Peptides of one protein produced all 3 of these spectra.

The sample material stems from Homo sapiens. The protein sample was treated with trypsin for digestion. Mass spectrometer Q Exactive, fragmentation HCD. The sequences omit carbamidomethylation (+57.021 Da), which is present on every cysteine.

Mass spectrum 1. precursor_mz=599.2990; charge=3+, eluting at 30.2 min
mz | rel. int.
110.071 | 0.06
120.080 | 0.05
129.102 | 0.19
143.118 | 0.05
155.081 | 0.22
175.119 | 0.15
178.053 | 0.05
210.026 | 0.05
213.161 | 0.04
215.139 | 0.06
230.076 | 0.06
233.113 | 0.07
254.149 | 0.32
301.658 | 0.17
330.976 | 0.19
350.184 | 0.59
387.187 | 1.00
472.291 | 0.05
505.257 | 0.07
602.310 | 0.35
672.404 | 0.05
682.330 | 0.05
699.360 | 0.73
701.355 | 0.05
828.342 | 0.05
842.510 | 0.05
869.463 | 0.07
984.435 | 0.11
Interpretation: NDNGKPDSVGLPPCAVR
Match confidence: almost certain, 99%
Fragment assignments: 175.119 y1 | 230.076 b2 | 301.658 y5++ | 350.184 y6++ | 505.257 y4 | 602.310 y5 | 682.330 y6-NH3 | 699.360 y6 | 828.342 b8 | 869.463 y8 | 984.435 b10

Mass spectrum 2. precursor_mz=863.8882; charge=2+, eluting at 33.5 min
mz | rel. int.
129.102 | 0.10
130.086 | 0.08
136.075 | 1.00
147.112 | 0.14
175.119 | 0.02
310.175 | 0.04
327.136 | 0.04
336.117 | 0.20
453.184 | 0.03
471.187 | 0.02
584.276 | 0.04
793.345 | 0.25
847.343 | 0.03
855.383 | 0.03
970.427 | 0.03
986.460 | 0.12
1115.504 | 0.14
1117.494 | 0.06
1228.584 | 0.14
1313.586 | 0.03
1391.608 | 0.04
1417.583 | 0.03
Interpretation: GDYYLEGYRDNAYK
Match confidence: almost certain, 99%
Fragment assignments: 129.102 y1-H2O | 130.086 y1-NH3 | 136.075 immonium Y | 147.112 y1 | 310.175 y2 | 336.117 b3 | 855.383 prec-NH3++ | 986.460 y8 | 1115.504 y9 | 1117.494 b9 | 1228.584 y10 | 1417.583 b12

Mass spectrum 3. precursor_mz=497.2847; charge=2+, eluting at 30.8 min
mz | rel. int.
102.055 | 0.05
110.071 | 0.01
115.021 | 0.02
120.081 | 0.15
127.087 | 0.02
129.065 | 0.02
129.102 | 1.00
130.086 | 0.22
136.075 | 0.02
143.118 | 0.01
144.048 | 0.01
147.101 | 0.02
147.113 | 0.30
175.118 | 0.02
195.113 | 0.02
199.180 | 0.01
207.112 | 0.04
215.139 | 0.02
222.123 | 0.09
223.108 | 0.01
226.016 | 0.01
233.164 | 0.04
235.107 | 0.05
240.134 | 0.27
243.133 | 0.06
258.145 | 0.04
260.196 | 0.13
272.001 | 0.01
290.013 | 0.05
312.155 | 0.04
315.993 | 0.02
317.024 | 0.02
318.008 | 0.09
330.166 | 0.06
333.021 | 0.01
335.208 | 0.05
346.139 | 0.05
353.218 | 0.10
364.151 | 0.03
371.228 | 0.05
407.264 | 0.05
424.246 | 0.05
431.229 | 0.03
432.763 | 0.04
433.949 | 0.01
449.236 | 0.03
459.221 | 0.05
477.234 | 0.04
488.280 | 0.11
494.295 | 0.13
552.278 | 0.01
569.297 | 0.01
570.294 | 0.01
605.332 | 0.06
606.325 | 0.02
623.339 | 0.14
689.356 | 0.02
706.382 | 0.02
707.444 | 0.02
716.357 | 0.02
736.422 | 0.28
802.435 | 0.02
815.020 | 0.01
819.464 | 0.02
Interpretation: EKLESFIK
Match confidence: almost certain, 99%
Fragment assignments: 102.055 a1 | 120.081 immonium F | 129.102 y1-H2O | 130.086 y1-NH3 | 147.113 y1 | 207.112 int SF-CO | 215.139 int LE-CO | 235.107 int SF | 240.134 b2-H2O | 243.133 int LE | 258.145 b2 | 260.196 y2 | 312.155 int LES-H2O | 330.166 int LES | 346.139 int ESF-H2O | 353.218 b3-H2O | 364.151 int ESF | 371.228 b3 | 407.264 y3 | 424.246 y7-NH3++ | 432.763 y7++ | 477.234 int LESF | 488.280 prec-H2O++ | 494.295 y4 | 569.297 b5-H2O | 605.332 y5-H2O | 623.339 y5 | 716.357 b6-H2O | 736.422 y6

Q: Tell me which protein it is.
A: Protein-L-isoaspartate O-methyltransferase domain-containing protein 1 (PCMTD1, Q96MG8).

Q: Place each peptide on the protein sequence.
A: GDYYLEGYRDNAYK (39-52), EKLESFIK (123-130), NDNGKPDSVGLPPCAVR (225-241).

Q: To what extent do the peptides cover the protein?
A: Residue count: 39 covered of 357 total (11%).